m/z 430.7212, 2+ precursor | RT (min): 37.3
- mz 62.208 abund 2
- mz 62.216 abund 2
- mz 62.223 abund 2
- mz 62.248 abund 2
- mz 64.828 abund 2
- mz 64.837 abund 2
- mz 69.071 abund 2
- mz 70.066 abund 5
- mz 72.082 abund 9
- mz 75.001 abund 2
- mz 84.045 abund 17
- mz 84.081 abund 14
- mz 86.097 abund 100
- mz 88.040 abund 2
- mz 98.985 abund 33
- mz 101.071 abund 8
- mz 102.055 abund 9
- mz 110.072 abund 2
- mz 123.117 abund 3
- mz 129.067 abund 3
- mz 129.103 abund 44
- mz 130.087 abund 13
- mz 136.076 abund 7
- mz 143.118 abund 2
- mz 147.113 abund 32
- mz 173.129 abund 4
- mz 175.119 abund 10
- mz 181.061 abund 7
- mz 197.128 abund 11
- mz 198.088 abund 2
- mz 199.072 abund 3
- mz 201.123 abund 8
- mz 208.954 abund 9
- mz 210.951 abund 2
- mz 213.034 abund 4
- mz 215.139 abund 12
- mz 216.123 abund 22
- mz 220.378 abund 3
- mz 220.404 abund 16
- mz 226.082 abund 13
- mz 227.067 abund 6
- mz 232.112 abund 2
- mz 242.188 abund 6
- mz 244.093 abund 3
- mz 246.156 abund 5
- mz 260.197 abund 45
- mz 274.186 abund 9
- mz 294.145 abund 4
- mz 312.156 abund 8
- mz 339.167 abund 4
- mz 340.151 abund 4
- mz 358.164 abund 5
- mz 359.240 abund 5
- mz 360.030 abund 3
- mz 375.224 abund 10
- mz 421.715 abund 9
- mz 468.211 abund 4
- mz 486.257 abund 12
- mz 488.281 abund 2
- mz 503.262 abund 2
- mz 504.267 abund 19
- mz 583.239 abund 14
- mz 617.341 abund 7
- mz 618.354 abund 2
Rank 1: QDIEDLK (99%)
Modifications: none | Calculated mass: 859.4287 Da | Precursor error: -1.0 ppm | Matched intensity: 62% | Bond coverage: 5 of 6 | Observed mass: 859.428 Da | Order taken from the database: Q1-D2
Explained peaks:
- mz 62.208 abund 2 (?)
- mz 62.216 abund 2 (?)
- mz 62.223 abund 2 (?)
- mz 62.248 abund 2 (?)
- mz 64.828 abund 2 (?)
- mz 64.837 abund 2 (?)
- mz 69.071 abund 2 (?)
- mz 70.066 abund 5 (?)
- mz 72.082 abund 9 (?)
- mz 75.001 abund 2 (?)
- mz 84.045 abund 17 (imm(E-H2O))
- mz 84.081 abund 14 (imm(K-NH3))
- mz 86.097 abund 100 (imm(L/I))
- mz 88.040 abund 2 (imm(D))
- mz 98.985 abund 33 (?)
- mz 101.071 abund 8 (a1+)
- mz 102.055 abund 9 (imm(E))
- mz 110.072 abund 2 (?)
- mz 123.117 abund 3 (?)
- mz 129.067 abund 3 (?)
- mz 129.103 abund 44 (y1-H2O+)
- mz 130.087 abund 13 (y1-NH3+)
- mz 136.076 abund 7 (?)
- mz 143.118 abund 2 (?)
- mz 147.113 abund 32 (y1+)
- mz 173.129 abund 4 (?)
- mz 175.119 abund 10 (?)
- mz 181.061 abund 7 (?)
- mz 197.128 abund 11 (?)
- mz 198.088 abund 2 (?)
- mz 199.072 abund 3 (?)
- mz 201.123 abund 8 (?)
- mz 208.954 abund 9 (?)
- mz 210.951 abund 2 (?)
- mz 213.034 abund 4 (?)
- mz 215.139 abund 12 (?)
- mz 216.123 abund 22 (?)
- mz 220.378 abund 3 (?)
- mz 220.404 abund 16 (?)
- mz 226.082 abund 13 (b2-H2O+)
- mz 227.067 abund 6 (b2-NH3+)
- mz 232.112 abund 2 (?)
- mz 242.188 abund 6 (y2-H2O+)
- mz 244.093 abund 3 (b2+)
- mz 246.156 abund 5 (?)
- mz 260.197 abund 45 (y2+)
- mz 274.186 abund 9 (?)
- mz 294.145 abund 4 (?)
- mz 312.156 abund 8 (?)
- mz 339.167 abund 4 (b3-H2O+)
- mz 340.151 abund 4 (b3-NH3+)
- mz 358.164 abund 5 (internal DIE)
- mz 359.240 abund 5 (?)
- mz 360.030 abund 3 (?)
- mz 375.224 abund 10 (y3+)
- mz 421.715 abund 9 (parent-H2O++)
- mz 468.211 abund 4 (b4-H2O+)
- mz 486.257 abund 12 (y4-H2O+)
- mz 488.281 abund 2 (?)
- mz 503.262 abund 2 (?)
- mz 504.267 abund 19 (y4+)
- mz 583.239 abund 14 (b5-H2O+)
- mz 617.341 abund 7 (?)
- mz 618.354 abund 2 (?)

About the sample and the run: The sample was taken from Drosophila melanogaster. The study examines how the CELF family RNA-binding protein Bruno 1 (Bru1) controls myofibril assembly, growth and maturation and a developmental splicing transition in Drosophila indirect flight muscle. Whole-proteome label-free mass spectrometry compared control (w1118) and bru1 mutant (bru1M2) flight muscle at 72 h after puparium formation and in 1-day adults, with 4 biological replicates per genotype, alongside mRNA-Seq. Experimental condition: material: flight muscle. The sample was digested using trypsin. The mass spectrometer used was Q Exactive HF, with HCD as the fragmentation method.